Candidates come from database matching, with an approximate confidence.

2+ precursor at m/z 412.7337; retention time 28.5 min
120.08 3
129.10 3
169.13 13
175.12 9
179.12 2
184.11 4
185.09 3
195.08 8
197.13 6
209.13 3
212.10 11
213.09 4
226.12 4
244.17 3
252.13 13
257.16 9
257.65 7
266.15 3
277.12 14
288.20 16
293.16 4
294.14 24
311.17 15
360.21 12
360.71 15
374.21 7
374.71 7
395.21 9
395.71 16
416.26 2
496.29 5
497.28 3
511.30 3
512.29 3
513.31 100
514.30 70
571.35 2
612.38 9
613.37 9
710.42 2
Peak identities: 175.12 y1; 288.20 y2; 514.30 y4; 257.65 y4^2; 613.37 y5; 710.42 y6; 212.10 b2; 311.17 b3; 496.29 y4-H2O; 497.28 y4-NH3; 195.08 b2-NH3; 293.16 b3-H2O; 294.14 b3-NH3; 184.11 a2
Proposed peptide: NPVPQ(+0.98)LR, strong; else N(+0.98)PVPQLR, very weak
These differ only in where the modification sits.
Elemental formula: C36H61N11O11; Calculated monoisotopic mass: 823.4552 Da; Error: -2.9 ppm; Bond coverage: 5 of 6; Protein: DNA-directed RNA polymerase II subunit GRINL1A (POLR2M, P0CAP2); Residues: 241-247; Observed mass: 823.453 Da; Residues the ladder does not order: P4-Q5

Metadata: Taxon: Homo sapiens. Protease used: trypsin. Ion dissociation was performed by HCD.